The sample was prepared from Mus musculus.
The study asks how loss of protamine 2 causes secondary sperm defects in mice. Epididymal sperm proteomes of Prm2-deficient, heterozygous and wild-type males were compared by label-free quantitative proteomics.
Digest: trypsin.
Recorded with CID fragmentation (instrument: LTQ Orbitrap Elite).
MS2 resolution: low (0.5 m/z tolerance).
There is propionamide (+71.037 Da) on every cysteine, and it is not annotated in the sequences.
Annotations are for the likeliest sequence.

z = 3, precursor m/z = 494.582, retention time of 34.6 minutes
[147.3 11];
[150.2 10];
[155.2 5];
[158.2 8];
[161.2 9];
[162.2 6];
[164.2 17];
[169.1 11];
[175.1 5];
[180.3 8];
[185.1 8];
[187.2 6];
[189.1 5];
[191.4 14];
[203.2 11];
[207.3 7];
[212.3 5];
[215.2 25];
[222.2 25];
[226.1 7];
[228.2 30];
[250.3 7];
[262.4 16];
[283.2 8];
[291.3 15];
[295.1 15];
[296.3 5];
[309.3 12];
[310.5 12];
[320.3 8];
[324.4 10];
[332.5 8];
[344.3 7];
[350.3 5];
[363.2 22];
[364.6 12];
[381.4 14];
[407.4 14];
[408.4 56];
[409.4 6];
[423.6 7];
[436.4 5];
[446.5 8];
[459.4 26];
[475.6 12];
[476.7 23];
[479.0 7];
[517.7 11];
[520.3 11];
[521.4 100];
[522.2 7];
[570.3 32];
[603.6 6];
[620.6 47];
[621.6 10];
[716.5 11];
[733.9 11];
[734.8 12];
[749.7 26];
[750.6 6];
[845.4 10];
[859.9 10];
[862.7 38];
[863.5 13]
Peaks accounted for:
y(1)+: 147.3
y(3)+: 408.4
y(4)+: 521.4
y(5)+: 620.6
y(6)+: 749.7
b(2)+: 228.2
b(8)+: 862.7
y(5)-NH3+: 603.6
y(3)+ isotope: 409.4
y(4)+ isotope: 522.2
y(5)+ isotope: 621.6
y(6)+ isotope: 750.6
b(8)+ isotope: 863.5
Assignment: QVVEGGYEVLNM[+15.9949]K
Confidence in the match: highly likely, 95%
Elemental formula: C64H104N16O22S | Theoretical neutral mass: 1480.7232 Da | Intensity explained: 38% | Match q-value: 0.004 | Protein's organism: Mus musculus | Observed mass: 1480.724 Da | Order not fixed by the main ion series: Q1-V2, V3-Y7, N11-M12